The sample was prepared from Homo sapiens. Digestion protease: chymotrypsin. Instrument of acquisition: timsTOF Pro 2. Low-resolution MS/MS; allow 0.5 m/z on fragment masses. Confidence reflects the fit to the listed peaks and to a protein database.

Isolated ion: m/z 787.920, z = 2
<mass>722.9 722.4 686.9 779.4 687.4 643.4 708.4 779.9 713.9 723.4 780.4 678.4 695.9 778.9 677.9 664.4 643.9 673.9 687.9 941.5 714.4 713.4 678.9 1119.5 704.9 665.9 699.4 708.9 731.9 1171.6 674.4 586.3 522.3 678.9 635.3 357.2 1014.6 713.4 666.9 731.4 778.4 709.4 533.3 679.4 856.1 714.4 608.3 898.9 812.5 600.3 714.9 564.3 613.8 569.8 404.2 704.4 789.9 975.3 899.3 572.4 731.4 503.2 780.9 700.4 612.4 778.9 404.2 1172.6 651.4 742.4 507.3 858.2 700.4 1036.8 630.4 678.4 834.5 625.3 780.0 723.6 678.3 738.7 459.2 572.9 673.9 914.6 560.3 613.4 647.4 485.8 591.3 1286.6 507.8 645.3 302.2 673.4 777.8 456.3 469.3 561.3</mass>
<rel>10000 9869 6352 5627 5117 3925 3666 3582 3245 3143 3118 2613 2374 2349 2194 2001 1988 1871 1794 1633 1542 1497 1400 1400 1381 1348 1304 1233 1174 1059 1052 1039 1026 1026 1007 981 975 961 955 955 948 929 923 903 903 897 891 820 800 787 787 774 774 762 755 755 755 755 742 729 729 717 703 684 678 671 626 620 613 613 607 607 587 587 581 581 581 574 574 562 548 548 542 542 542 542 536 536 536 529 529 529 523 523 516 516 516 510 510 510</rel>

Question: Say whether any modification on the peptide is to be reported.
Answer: No, nothing to report.

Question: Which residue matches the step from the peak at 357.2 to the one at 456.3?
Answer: Gap: 99.1 | Match: valine (V) | Residue mass: 99.1

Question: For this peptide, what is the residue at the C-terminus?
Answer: L/I (leucine or isoleucine).

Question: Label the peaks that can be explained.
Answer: 404.2 (y4), 533.3 (y5), 1119.5 (y10), 673.9 (y12²⁺), 731.4 (y13²⁺), 357.2 (b3), 456.3 (b4), 612.4 (b5), 699.4 (b6), 812.5 (b7), 941.5 (b8), 1171.6 (b10), 586.3 (b10²⁺), 643.4 (b11²⁺), 686.9 (b12²⁺), 722.4 (b13²⁺ or y13-H2O²⁺), 778.9 (p-H2O²⁺), 700.4 (b6 iso1), 1172.6 (b10 iso1)

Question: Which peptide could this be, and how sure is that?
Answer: IDKVRSLETENSAL
Certainty: 99%

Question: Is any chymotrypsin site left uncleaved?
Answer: 1, namely after L7.

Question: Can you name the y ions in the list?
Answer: y4, y5, y10, y12 and y13.

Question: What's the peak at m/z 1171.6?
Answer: The ion observed at m/z 1171.6 is b10. It represents the first 10 residues (IDKVRSLETE), charge 1+.

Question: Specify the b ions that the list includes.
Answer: b3, b4, b5, b6, b7, b8, b10, b11 and b12.